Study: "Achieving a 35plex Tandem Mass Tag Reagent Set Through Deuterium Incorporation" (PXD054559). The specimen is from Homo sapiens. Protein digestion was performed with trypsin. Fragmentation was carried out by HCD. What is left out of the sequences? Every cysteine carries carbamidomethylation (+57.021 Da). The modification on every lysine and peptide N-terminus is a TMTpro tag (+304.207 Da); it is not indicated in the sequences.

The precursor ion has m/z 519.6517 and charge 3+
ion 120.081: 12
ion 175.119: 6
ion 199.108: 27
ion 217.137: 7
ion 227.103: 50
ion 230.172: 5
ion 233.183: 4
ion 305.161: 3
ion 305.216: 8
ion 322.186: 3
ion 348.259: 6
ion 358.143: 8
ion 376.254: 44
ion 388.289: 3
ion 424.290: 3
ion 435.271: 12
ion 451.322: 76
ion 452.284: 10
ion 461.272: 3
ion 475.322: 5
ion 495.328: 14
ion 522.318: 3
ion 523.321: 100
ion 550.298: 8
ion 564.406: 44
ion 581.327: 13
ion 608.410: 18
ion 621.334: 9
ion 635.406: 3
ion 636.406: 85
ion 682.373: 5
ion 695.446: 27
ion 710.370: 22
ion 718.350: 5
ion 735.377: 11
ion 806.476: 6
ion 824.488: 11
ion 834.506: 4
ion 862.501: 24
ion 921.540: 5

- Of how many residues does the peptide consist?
  It contains 8 residues.

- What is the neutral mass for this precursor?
  The m/z less the proton mass (1.00728), all multiplied by 3, is 1555.933 Da.

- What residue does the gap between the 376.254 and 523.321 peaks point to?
  Taking the difference yields 147.067, in agreement with phenylalanine (F), residue mass 147.068.

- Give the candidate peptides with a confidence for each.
  AFIPEMLK
Estimated probability: 99%
Other candidates: none

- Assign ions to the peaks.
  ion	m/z
F immonium	120.081
PE-CO internal	199.108
PE internal	227.103
cleaved tag	305.216
a1	348.259
PEM internal	358.143
b1	376.254
y1	451.322
y5^2	461.272
a2	495.328
b2	523.321
y2	564.406
a3	608.410
b3	636.406
y3	695.446
y4-H2O	806.476
y4	824.488
a5	834.506
b5	862.501
y5	921.540

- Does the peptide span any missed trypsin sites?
  Missed sites: 0.

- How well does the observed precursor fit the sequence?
  The expected m/z is 519.6504, making the error +2.5 ppm.

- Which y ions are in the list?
  y1, y2, y3, y4 and y5.

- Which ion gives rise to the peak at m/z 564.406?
  The ion at m/z 564.406 is y2, corresponding to the last 2 residues (LK), charge 1+.